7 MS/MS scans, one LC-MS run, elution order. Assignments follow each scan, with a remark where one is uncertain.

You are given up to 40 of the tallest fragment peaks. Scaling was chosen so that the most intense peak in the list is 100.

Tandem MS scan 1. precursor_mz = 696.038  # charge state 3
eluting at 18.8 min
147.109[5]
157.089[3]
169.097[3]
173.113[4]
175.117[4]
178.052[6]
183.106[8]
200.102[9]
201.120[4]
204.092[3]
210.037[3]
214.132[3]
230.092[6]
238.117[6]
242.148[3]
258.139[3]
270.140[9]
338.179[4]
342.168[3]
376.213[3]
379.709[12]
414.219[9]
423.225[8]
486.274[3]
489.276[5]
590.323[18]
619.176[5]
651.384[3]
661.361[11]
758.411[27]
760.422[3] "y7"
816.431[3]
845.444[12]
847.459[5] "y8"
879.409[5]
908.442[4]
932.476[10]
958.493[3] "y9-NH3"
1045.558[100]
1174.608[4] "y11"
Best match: AAAQLLQSQAQQSGAQQTKK picked at isotope +1
How sure: 35%
Not ruled out: AAAQLLQ[Deamidated]SQAQQSGAQQTKK 10%; AAAQLLQSQ[Deamidated]AQQSGAQQTKK 10%; something else 45%

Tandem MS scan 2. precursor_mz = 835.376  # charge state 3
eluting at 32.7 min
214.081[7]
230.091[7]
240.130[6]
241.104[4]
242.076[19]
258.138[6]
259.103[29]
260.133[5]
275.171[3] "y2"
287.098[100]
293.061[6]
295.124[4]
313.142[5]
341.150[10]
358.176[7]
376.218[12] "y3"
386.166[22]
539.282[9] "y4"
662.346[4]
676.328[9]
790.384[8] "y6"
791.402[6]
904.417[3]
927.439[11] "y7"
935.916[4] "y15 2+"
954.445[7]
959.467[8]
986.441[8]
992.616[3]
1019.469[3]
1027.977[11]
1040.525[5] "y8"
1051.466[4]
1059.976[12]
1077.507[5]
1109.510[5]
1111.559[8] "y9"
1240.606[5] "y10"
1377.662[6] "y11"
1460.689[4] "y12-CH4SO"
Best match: EGNVFSC[Carbamidomethyl]SVM[Oxidation]HEALHNHYTQK
How sure: 99%
Matched intensity: 19% | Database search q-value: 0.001

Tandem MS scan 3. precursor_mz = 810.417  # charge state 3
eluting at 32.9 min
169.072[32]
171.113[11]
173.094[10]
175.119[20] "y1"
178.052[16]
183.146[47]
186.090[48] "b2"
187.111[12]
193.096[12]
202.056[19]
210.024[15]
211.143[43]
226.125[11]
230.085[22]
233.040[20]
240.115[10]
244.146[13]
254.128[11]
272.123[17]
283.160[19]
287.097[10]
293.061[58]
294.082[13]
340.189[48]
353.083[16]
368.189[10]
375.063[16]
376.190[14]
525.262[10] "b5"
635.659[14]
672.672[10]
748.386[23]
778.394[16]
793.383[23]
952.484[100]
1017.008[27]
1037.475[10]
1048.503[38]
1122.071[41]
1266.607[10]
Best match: GQPLEPK[Carboxymethyl]VYTMGPPREELSSR
How sure: 30%
Not ruled out: something else 70%

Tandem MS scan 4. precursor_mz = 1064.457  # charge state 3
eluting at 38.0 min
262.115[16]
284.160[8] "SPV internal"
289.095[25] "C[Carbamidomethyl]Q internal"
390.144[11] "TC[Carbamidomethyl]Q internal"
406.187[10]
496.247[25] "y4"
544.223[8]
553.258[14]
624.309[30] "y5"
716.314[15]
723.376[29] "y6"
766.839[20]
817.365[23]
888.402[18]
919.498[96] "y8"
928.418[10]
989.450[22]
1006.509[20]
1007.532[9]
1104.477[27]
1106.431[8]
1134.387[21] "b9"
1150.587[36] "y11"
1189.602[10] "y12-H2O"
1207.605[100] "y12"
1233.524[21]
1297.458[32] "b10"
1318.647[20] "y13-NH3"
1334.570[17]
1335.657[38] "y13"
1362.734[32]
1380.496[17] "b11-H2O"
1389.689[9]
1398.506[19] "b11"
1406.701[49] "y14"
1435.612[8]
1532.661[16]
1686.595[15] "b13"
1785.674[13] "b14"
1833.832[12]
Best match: SD[Carbamidomethyl]EYNSHDEYTC[Carbamidomethyl]QVAQGSGSPVVQSFSR
How sure: 5%
Not ruled out: SDEYNSH[Carbamidomethyl]DEYTC[Carbamidomethyl]QVAQGSGSPVVQSFSR 5%; SDEYNSHD[Carbamidomethyl]EYTC[Carbamidomethyl]QVAQGSGSPVVQSFSR 5%; SDE[Carbamidomethyl]YNSHDEYTC[Carbamidomethyl]QVAQGSGSPVVQSFSR 5%; something else 80%

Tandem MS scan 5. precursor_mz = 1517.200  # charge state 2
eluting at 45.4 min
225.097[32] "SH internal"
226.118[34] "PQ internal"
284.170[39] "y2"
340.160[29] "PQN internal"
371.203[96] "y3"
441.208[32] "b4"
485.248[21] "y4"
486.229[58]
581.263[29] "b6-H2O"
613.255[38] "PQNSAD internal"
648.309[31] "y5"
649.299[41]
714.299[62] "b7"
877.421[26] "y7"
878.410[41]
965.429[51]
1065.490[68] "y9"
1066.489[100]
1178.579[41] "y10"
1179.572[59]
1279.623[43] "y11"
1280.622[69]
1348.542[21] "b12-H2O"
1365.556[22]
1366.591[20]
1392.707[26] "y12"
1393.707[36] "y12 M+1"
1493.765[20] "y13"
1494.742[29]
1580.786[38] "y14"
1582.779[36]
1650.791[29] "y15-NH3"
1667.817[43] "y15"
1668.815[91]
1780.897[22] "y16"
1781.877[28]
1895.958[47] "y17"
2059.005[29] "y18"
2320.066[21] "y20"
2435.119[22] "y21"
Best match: TPQNSADC[Carbamidomethyl]TYN[Deamidated]LSSTLTLTSTQYNSHK
How sure: 55%
Not ruled out: TPQNSADC[Carbamidomethyl]TYNLSSTLTLTSTQYN[Deamidated]SHK 10%; TPQNSADC[Carbamidomethyl]TYNLSSTLTLTSTQ[Deamidated]YNSHK 10%; TPQNSADC[Carbamidomethyl]TYNLSSTLTLTSTQYNSHK picked at isotope +1 5%; something else 20%

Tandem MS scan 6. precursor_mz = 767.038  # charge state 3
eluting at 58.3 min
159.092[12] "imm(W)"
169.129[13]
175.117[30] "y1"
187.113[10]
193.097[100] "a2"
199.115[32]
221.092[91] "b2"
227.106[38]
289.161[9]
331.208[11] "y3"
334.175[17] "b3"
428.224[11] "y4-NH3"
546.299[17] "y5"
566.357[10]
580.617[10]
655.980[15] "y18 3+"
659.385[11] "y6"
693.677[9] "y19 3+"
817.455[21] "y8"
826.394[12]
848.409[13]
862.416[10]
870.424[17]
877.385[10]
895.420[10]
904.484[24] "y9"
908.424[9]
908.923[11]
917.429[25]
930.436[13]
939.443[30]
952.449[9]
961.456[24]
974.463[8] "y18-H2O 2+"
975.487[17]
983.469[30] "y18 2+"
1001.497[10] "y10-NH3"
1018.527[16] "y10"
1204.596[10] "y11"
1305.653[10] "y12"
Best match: GYLPEPVTVTWNSGTLTNGVR with a calcium ion in place of two protons (+37.947 Da) (unlocalised)
How sure: 90%

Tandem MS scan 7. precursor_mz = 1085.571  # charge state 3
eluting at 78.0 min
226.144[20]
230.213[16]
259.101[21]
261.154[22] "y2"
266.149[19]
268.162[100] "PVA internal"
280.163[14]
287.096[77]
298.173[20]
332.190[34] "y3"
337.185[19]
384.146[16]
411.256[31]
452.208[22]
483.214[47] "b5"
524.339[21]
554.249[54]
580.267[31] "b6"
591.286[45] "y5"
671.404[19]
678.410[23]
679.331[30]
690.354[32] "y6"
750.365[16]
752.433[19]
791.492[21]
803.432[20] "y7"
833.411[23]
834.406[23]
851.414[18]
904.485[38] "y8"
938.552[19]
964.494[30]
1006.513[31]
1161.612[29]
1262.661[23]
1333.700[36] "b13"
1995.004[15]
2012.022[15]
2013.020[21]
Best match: [Carbamyl]-GDPVAPSVLLFPPSKEELTTGTATIVC[Carbamidomethyl]VANK
How sure: 35%
Not ruled out: something else 65%

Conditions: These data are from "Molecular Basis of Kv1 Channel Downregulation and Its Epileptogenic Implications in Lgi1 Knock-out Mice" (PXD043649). The sample was obtained from Mus musculus. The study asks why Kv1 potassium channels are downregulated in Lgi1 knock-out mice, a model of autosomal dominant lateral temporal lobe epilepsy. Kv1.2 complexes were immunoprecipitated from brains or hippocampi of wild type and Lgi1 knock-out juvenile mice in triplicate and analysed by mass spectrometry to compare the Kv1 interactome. Recorded for this sample: extract: anti-Kv1.2 immunoprecipitate (CHAPS-solubilised). The proteins had been digested by trypsin. What were the spectra measured on? Q Exactive.